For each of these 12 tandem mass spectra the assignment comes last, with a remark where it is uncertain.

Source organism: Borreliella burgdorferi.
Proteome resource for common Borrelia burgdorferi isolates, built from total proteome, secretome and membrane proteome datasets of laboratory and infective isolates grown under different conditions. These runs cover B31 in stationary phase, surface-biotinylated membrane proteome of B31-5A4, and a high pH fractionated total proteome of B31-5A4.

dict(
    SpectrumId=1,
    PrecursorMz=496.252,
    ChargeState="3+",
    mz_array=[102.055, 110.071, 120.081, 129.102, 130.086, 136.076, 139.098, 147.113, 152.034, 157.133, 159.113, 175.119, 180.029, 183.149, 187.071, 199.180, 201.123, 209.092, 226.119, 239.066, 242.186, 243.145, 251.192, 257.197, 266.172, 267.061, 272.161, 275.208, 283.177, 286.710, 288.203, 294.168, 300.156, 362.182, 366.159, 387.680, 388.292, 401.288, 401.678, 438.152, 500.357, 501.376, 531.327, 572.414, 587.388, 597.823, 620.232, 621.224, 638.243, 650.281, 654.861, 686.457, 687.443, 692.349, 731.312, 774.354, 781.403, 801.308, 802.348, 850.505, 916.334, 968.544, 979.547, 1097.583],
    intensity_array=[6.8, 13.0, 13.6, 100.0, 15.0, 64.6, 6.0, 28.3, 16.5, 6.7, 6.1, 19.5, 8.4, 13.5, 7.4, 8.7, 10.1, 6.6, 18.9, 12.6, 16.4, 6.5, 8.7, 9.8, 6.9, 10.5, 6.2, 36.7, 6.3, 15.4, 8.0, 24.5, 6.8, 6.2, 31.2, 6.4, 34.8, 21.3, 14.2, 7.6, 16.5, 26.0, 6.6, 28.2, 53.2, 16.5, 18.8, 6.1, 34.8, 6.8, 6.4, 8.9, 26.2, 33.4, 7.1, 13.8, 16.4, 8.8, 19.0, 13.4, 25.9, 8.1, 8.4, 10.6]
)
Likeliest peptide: no peptide assigned

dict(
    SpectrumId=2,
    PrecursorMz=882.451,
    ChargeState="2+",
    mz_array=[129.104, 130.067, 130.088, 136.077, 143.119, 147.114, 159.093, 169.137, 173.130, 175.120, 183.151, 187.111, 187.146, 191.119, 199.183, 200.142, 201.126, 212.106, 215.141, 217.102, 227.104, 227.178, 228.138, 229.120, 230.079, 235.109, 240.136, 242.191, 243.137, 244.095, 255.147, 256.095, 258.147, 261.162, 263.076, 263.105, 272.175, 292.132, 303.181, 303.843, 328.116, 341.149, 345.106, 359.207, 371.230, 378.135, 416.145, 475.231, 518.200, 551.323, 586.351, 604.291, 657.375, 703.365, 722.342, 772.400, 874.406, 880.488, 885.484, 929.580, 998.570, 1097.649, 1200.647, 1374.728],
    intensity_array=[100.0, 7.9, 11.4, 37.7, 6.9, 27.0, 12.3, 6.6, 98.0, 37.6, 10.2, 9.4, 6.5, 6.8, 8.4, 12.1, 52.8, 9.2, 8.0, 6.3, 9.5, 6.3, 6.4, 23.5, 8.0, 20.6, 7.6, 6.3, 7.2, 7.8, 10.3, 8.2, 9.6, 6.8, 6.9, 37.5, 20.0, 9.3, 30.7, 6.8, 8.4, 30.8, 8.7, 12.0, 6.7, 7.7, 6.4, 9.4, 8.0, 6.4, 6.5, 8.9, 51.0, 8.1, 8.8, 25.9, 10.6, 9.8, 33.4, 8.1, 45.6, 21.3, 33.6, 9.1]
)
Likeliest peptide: no confident match

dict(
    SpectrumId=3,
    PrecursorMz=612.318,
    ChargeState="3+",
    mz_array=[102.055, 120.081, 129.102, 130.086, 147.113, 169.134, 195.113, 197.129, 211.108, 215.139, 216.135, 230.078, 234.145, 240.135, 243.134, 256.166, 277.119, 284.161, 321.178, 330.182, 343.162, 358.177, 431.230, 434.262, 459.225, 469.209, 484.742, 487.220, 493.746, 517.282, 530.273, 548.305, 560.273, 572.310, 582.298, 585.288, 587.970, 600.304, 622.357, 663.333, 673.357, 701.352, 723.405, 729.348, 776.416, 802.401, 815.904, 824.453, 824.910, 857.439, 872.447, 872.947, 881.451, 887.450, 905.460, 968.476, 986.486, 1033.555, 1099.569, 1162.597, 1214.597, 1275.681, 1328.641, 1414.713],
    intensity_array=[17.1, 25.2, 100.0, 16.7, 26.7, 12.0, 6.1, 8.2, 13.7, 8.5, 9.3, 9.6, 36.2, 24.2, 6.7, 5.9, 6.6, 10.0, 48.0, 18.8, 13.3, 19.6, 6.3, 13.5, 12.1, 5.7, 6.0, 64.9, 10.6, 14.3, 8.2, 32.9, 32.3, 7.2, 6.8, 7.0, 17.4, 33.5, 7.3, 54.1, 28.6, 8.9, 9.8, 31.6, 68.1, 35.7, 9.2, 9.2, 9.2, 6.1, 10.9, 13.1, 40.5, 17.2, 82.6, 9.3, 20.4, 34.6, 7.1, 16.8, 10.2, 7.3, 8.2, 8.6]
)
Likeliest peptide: unassigned

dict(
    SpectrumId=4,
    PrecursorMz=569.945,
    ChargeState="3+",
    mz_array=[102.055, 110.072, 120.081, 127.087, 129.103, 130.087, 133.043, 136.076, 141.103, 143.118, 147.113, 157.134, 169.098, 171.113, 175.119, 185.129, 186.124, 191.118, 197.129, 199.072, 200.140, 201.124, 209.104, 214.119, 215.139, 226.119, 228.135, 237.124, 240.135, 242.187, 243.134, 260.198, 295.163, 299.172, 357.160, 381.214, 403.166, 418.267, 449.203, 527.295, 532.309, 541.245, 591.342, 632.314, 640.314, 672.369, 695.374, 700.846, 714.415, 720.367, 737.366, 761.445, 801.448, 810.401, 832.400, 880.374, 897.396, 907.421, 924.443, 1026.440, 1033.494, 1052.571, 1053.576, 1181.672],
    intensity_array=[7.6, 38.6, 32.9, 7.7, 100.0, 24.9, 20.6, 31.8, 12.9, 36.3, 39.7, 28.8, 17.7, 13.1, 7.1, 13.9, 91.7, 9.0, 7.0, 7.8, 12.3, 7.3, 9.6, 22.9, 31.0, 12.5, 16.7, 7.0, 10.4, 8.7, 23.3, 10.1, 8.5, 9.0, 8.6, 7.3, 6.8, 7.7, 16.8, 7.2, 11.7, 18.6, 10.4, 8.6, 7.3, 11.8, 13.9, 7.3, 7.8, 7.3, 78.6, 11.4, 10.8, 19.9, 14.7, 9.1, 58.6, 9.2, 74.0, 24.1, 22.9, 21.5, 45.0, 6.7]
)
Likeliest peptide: no reliable match

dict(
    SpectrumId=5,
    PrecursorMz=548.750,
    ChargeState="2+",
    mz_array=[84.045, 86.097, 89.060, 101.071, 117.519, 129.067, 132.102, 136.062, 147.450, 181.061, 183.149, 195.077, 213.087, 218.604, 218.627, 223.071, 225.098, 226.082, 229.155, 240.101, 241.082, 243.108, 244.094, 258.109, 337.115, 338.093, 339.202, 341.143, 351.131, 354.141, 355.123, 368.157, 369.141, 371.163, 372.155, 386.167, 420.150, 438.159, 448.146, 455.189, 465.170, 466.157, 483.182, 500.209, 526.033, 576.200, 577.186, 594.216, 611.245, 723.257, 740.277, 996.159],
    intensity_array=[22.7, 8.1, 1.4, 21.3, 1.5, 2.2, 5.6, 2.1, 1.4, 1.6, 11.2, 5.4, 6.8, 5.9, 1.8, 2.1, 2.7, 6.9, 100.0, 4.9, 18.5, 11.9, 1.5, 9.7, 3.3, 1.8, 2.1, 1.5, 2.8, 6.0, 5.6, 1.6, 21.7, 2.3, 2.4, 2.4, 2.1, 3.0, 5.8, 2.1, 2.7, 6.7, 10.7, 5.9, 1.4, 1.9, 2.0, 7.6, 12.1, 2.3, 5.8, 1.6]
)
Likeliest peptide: no reliable match

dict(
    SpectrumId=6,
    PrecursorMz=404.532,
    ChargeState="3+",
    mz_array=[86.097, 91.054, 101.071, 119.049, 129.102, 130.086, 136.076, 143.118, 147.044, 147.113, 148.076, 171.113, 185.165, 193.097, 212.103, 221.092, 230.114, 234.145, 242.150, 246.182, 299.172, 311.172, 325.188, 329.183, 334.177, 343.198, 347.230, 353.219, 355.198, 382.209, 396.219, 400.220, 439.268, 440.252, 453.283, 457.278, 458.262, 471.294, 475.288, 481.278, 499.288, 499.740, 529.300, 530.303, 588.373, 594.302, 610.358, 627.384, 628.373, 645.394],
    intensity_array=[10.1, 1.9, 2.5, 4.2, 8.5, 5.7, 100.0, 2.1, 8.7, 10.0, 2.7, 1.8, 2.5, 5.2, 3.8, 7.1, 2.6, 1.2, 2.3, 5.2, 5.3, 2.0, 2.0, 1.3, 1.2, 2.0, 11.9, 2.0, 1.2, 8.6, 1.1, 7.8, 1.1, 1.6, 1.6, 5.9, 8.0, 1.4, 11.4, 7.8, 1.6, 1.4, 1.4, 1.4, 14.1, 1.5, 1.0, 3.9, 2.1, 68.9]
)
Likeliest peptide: unassigned

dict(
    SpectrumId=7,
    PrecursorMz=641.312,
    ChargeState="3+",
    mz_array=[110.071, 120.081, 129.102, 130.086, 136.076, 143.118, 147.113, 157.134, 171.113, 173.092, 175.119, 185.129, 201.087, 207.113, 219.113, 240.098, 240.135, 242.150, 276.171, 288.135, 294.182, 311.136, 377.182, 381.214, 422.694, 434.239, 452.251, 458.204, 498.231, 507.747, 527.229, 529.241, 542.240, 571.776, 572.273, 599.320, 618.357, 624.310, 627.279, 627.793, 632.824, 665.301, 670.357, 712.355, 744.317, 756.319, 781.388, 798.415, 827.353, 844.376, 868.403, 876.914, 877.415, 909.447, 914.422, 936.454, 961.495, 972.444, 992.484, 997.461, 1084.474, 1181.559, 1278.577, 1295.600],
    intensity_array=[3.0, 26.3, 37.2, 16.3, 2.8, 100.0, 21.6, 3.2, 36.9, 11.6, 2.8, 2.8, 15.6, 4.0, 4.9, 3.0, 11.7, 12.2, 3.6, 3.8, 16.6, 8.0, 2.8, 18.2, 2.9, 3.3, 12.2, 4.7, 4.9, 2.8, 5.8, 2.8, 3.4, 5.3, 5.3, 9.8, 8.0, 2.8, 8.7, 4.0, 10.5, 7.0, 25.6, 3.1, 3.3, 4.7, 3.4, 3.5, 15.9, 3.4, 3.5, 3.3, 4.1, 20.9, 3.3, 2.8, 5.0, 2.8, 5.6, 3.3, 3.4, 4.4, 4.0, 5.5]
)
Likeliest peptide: no reliable match

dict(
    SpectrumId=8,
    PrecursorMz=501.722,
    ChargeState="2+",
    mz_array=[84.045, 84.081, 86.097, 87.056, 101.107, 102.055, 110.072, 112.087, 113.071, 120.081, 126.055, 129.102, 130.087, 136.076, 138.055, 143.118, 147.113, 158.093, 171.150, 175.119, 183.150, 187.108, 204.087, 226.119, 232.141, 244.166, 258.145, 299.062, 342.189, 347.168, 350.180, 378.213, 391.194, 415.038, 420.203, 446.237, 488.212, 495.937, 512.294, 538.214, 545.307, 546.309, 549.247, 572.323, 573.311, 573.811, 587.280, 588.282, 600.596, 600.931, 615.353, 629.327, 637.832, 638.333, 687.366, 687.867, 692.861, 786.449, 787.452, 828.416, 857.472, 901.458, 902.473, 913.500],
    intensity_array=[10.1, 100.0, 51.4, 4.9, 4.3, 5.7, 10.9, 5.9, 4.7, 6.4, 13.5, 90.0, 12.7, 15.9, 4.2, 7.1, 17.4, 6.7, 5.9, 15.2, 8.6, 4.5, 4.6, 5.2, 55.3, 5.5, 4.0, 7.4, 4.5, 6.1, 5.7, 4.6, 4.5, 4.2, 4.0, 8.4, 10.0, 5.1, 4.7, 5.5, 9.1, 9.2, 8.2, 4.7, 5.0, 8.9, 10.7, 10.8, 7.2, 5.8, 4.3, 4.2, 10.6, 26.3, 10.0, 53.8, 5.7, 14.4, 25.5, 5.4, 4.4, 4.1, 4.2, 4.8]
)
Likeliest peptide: not identified

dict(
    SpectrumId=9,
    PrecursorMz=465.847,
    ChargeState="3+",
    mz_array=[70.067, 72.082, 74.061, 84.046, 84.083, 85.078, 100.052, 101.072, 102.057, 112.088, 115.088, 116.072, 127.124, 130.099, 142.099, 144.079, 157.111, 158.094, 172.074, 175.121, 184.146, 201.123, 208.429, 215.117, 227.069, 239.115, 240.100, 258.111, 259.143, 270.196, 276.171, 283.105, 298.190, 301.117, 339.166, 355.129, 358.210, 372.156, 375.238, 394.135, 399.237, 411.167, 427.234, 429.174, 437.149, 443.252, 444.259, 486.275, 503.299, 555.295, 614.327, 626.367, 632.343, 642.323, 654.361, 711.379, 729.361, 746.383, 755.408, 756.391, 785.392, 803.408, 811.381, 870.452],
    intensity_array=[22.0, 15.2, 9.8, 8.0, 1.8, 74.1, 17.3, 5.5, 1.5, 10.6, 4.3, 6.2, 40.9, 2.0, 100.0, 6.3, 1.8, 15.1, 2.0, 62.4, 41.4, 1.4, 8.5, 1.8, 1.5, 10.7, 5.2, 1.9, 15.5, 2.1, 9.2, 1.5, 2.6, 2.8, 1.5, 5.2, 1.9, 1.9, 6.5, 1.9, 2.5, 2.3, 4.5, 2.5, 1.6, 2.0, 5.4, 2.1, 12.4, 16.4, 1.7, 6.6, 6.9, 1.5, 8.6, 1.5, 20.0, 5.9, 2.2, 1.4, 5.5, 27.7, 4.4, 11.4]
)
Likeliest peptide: no reliable match

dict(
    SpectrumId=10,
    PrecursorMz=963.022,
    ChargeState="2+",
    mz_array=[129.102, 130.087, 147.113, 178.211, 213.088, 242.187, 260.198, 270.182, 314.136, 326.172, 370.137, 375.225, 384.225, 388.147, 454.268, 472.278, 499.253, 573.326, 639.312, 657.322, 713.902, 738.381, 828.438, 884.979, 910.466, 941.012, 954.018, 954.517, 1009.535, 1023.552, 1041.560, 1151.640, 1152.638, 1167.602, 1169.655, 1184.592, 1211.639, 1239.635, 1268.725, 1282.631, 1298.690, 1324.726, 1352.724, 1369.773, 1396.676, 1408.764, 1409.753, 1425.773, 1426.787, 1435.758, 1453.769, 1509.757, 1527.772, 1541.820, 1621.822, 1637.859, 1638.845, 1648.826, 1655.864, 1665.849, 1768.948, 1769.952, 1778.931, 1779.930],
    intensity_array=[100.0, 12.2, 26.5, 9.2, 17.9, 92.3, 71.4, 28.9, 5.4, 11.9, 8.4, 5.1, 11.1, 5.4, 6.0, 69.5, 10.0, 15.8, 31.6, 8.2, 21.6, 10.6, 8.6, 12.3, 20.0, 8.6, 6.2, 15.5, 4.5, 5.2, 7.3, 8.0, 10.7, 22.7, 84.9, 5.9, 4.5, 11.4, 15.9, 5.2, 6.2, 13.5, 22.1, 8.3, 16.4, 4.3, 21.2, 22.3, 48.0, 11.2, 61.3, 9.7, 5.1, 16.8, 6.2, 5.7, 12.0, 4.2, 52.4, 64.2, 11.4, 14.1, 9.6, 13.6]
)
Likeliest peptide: none found

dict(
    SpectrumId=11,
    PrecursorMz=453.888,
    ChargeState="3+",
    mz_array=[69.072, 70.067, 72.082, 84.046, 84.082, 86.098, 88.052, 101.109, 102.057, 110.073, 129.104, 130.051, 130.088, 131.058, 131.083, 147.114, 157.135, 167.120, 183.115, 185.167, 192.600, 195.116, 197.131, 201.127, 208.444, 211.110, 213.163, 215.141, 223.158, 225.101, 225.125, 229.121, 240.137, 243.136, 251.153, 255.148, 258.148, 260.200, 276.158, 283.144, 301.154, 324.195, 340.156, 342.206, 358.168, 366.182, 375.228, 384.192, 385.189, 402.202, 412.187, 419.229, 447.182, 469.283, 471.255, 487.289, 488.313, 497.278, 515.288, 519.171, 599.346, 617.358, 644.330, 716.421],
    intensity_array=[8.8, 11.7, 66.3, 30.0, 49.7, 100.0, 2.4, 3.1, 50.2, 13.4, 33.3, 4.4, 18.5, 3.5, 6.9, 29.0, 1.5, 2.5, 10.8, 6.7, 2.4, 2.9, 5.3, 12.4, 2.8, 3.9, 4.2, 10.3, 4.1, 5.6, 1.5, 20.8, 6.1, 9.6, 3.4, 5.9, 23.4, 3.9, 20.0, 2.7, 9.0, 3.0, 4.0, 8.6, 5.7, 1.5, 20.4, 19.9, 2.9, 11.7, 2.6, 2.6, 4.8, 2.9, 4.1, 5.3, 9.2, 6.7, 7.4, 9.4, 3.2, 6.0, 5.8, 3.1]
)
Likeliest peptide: QKRM[Oxidation]T[Phospho]EIVEK selected as M+2
Certainty: 99%
Alternative assignments: none
Fragment ions: {"72.082": "imm. V", "84.046": "imm. E-H2O", "84.082": "imm. K-NH3", "86.098": "imm. L/I", "101.109": "imm. K", "102.057": "imm. E", "129.104": "y1-H2O", "130.088": "y1-NH3", "147.114": "y1", "240.137": "b2-NH3", "258.148": "y2-H2O", "276.158": "y2", "324.195": "int EIV-H2O", "342.206": "int EIV", "375.228": "y3", "471.255": "int EIVE", "488.313": "y4", "599.346": "y5-H2O", "617.358": "y5"}

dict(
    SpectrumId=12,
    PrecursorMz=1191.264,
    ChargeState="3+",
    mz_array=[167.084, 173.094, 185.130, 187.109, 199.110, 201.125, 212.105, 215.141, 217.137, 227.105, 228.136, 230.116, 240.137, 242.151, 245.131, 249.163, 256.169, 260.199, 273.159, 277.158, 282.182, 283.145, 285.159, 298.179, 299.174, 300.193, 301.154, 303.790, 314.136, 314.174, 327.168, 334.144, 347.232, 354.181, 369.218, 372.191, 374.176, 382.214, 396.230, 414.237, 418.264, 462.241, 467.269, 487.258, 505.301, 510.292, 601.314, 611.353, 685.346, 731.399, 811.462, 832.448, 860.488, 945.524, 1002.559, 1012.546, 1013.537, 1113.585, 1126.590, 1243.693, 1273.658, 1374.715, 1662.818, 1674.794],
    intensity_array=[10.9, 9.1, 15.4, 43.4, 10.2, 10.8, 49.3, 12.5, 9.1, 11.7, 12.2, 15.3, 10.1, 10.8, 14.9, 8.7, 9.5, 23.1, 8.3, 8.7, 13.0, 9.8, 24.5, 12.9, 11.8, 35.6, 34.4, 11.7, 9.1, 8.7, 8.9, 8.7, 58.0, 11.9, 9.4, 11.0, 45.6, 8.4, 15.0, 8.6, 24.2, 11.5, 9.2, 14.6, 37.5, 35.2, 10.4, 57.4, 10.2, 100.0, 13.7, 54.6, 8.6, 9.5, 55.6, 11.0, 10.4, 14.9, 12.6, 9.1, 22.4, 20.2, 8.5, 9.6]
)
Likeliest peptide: no confident match